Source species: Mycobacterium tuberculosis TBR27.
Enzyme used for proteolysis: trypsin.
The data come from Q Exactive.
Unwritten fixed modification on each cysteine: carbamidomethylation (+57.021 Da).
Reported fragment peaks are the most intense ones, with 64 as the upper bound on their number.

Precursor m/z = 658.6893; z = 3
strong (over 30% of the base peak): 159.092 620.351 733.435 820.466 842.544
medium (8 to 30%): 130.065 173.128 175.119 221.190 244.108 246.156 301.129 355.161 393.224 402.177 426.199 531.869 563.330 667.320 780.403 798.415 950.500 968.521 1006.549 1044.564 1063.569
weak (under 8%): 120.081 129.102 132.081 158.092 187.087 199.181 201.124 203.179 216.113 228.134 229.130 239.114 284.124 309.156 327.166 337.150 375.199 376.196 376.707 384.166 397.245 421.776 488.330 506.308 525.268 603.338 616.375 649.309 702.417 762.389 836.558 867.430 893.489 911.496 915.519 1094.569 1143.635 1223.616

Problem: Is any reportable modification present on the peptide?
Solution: No, none.

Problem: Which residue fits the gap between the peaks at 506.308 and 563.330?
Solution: The observed gap, 57.022, agrees with the residue mass of glycine (G), 57.021.

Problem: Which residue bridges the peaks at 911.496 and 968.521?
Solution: Difference 57.025, in line with glycine (G) (residue mass 57.021).

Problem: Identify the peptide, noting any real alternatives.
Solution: YHTPVSLIGWSLGGIFAR, confident

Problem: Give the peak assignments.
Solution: 620.35 is y6, 820.47 is y8, 159.09 is imm W, 733.44 is y7, 563.33 is y5, 1063.57 is y10, 780.40 is b7-H2O, 301.13 is b2, 402.18 is b3, 175.12 is y1, 968.52 is b9, 798.42 is b7, 246.16 is y2, 1006.55 is y9, 244.11 is int GW, 173.13 is int SL-CO, 667.32 is b6-H2O, 393.22 is y3, 911.50 is b8, 216.11 is int GW-CO, 376.20 is y3-NH3, 893.49 is b8-H2O, 201.12 is int SL, 228.13 is int LGG, 506.31 is y4, 158.09 is y1-NH3, 239.11 is int HT, 1223.62 is b11-H2O, 375.20 is int GGIF, 120.08 is imm F, 229.13 is y2-NH3, 384.17 is b3-H2O, 397.25 is int PVSL

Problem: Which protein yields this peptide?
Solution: Alpha/beta hydrolase (A4S10_01271, A0A045JX18), residues 110 to 127 (other genes whose proteins hold it: 2).